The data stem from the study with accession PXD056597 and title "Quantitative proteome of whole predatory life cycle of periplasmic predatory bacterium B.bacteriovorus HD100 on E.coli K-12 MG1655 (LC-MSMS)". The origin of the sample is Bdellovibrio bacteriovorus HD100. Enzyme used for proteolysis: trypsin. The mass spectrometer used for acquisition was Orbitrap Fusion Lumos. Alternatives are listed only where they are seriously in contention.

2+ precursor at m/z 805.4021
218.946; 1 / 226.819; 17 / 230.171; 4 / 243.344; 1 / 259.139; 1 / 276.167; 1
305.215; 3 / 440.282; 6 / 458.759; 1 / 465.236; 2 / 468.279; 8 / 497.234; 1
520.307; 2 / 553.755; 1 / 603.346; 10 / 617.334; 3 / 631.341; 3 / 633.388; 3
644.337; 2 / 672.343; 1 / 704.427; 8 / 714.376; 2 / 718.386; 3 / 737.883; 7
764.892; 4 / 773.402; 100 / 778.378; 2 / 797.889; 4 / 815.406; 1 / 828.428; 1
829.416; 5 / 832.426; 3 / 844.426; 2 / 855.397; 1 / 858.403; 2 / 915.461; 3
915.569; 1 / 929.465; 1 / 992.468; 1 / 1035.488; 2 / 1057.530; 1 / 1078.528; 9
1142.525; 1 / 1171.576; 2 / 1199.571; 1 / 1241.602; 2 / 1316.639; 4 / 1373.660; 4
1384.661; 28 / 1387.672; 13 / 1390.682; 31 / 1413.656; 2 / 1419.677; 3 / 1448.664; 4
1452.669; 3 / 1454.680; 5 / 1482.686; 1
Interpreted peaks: 259.139: y2-NH3, 276.167: y2, 305.215: tag ion, 440.282: a1, 468.279: b1, 603.346: a2, 617.334: y5, 631.341: b2, 714.376: b3-CH4SO, 718.386: y6, 773.402: precursor-CH4SO²⁺, 778.378: b3, 815.406: y7-NH3, 832.426: y7, 915.461: y8-CH4SO, 929.465: b5-CH4SO, 1057.530: b6-CH4SO, 1078.528: y9-CH4SO, 1142.525: y9, 1171.576: b7-CH4SO, 1316.639: b8-H2O
Best candidate: [+304.2071]-YYM[+15.9949]NTQNVTR
How sure: strong
Modified residues: a TMTpro tag on the N-terminus and oxidation on M3
Monoisotopic mass: 1608.7891 Da
Mass error: +0.4 ppm
Explained intensity: 49%
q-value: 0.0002
From protein: Outer membrane protein beta-barrel domain-containing protein (Bd1946, Q6MLR1)
Species: Bdellovibrio bacteriovorus
Observed mass: 1608.790 Da